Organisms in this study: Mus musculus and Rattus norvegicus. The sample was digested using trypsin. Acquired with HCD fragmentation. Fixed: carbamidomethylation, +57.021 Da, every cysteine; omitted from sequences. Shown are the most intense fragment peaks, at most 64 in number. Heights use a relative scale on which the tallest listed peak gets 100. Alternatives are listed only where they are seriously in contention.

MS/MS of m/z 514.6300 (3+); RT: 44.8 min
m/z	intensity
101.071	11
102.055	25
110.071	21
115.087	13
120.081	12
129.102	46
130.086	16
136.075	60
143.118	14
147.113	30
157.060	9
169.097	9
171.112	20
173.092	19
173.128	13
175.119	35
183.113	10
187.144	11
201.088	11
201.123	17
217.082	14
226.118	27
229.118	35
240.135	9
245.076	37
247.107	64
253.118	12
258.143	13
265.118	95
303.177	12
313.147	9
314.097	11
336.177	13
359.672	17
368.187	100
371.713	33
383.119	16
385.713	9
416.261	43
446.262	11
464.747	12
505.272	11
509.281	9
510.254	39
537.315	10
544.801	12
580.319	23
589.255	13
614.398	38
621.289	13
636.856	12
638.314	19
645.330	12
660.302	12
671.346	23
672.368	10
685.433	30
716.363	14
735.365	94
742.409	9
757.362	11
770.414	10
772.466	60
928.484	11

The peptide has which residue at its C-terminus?
R (arginine).

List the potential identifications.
{"RKQEEVSAVVLQR": 0.99}

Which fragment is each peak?
y7: 772.466
y3: 416.261
y5: 614.398
y1: 175.119
y6: 685.433
imm(E): 102.055
b5: 671.346
internal VSA: 258.143
b5 2+: 336.177
b8 2+: 464.747
y2: 303.177
imm(Q): 101.071
b8: 928.484
b9-H2O 2+: 505.272
b6: 770.414
a6: 742.409
internal VSA-H2O: 240.135
b6 2+: 385.713

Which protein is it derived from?
Sodium channel protein type 8 subunit alpha (Scn8a, Q9WTU3, Mus musculus), residues 1890 to 1902; the same sequence is also encoded elsewhere (other genes: 2).

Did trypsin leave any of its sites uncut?
missed=2; after R1 and K2.